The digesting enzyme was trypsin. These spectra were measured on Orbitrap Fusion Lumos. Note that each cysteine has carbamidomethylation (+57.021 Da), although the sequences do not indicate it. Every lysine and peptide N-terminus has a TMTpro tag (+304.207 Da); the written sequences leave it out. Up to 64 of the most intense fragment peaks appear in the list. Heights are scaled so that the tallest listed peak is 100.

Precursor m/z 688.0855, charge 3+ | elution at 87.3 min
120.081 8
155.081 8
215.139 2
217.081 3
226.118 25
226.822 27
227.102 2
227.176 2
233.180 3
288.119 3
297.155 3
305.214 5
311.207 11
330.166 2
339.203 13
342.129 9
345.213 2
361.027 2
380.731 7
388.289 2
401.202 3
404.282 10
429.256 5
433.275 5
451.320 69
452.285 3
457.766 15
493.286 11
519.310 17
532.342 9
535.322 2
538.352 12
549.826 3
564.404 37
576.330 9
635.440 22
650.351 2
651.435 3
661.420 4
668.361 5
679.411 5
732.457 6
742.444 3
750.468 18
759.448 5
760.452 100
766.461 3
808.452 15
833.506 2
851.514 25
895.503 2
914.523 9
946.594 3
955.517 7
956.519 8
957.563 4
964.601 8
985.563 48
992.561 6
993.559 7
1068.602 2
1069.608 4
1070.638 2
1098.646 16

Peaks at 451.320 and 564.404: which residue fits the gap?
It works out to 113.084, which fits leucine or isoleucine (L/I) (residue mass 113.084).

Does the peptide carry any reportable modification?
Yes, the following: deamidation on N2.

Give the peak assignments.
451.32 y(1); 564.40 y(2); 635.44 y(3); 750.47 y(4); 851.51 y(5); 964.60 y(6); 404.28 b(1); 519.31 b(2); 576.33 b(3); 760.45 b(5); 914.52 b(7); 985.56 b(8); 1098.65 b(9); 732.46 y(4)-H2O; 833.51 y(5)-H2O; 946.59 y(6)-H2O; 742.44 b(5)-H2O; 957.56 a(8); 155.08 internal-PG; 215.14 internal-LT; 217.08 internal-TD; 226.12 internal-APG; 227.18 internal-IL; 288.12 internal-TDA; 297.16 internal-APGA; 330.17 internal-LTD; 339.20 internal-GIAP; 401.20 internal-LTDA; 452.29 internal-PGAIL; 305.21 cleaved tag

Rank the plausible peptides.
VN[Deamidated]GIAPGAILTDALK (0.99)

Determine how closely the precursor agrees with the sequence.
The theoretical value, m/z 688.0850, yields a relative error of +0.8 ppm.

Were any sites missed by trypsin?
No missed cleavages.